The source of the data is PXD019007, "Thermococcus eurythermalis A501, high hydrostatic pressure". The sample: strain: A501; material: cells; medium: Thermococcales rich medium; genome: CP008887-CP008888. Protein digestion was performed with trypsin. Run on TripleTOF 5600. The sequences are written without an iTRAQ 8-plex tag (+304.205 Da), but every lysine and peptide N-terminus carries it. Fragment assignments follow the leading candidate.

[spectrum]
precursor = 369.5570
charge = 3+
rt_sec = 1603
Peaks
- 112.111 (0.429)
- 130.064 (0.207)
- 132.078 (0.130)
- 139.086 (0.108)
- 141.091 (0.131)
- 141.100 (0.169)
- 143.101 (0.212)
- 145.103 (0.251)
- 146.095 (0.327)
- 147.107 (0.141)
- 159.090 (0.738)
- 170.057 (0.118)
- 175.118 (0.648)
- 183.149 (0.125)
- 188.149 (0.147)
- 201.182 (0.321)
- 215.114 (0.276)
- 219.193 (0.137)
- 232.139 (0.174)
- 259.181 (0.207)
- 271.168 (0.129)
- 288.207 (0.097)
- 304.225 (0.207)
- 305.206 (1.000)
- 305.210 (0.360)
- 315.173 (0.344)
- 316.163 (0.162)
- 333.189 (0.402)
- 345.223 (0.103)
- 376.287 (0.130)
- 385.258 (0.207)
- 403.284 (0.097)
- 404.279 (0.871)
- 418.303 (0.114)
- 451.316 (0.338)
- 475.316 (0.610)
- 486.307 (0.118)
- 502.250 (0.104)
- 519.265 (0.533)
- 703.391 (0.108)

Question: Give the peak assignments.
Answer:
ion	m/z
y1	175.118
y2	232.139
y3	333.189
y4	519.265
y6	703.391
b1	404.279
b2	475.316
y2-NH3	215.114
y3-H2O	315.173
y3-NH3	316.163
y4-NH3	502.250
a1	376.287
immonium W	159.090
whole tag	305.210

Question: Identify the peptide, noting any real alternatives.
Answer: {"VALWTGR": "almost certain"}

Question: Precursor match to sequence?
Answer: The mass error is -5.3 ppm, as the calculated m/z is 369.5590.

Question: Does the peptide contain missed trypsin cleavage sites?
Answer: No site was missed.

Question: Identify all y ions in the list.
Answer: y1, y2, y3, y4 and y6.